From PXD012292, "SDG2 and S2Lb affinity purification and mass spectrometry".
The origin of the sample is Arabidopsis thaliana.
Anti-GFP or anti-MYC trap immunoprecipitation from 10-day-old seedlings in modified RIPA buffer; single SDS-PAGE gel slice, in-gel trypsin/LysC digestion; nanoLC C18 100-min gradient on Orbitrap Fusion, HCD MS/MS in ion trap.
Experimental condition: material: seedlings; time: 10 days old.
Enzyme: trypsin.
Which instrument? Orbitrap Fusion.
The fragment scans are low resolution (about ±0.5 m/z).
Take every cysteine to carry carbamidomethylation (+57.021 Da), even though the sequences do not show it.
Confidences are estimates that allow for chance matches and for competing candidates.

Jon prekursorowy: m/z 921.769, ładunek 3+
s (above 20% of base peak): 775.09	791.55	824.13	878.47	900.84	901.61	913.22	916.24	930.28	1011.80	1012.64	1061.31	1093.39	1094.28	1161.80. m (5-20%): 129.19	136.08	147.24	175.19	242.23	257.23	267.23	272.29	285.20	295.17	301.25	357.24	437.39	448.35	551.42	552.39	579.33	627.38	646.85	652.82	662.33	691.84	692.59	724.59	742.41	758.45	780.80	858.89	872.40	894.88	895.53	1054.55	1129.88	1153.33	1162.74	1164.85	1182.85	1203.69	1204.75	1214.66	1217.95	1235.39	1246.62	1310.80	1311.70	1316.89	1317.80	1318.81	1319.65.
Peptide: MYFHYYGQLLHQQNM(ox)LQDYVR [0.99]
Formula: C126H179N33O34S2
Share of listed intensity explained: 52%
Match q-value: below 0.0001
Measured neutral mass: 2762.285 Da
Order taken from the database: G7-L9, N14-D18, Y19-V20
Peak assignments:
136.08: immonium Y
175.19: y1
257.23: y2-17
267.23: a2
295.17: b2
437.39: y3
579.33: b4
646.85: y10-18(2+)
662.33: y5-18
724.59: y11(2+)
742.41: b5
775.09: y18(3+)
780.80: y12(2+)
791.55: b12(2+)
824.13: y19(3+)
878.47: y20(3+)
916.24: prec-18(3+)
930.28: y15(2+)
1011.80: y16(2+)
1054.55: y8
1093.39: y17(2+)
1161.80: y18(2+)
1203.69: b9
1204.75: b9+i
1235.39: y19(2+)
1310.80: y10
1311.70: y10+i
1316.89: y20(2+)